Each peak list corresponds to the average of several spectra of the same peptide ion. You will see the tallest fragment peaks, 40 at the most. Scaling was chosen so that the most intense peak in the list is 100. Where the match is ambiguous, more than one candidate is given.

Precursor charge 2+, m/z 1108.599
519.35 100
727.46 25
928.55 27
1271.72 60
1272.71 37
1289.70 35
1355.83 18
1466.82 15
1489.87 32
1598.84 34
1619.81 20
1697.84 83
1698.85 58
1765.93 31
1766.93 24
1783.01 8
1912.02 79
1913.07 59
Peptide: (itraq8)-VDVDELNTVAEEFK(itraq8)
Estimated confidence: 90%
Mods: an iTRAQ 8-plex tag on the N-terminus and an iTRAQ 8-plex tag on K14 | Chemical formula: C84[13C]14H158N22[15N]2O33 | Calculated mass: 2215.1834 Da | Explained intensity: 72% | Bonds covered: 5 of 13 | Source protein: Thioredoxin H3 (TRX3, Q42403) | Protein positions: 64-77 | Organism: Arabidopsis thaliana
Fragment annotation: 519.35 b2; 727.46 y3; 1271.72 b9-H2O; 1272.71 b9-H2O isotope; 1289.70 b9; 1466.82 y10-NH3; 1489.87 b11; 1598.84 y11; 1697.84 y12; 1698.85 y12 isotope; 1765.93 b13; 1766.93 b13 isotope

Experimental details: Organism: Arabidopsis thaliana. Fragmentation was carried out by CID. Expect fragment mass errors of up to 0.5 m/z.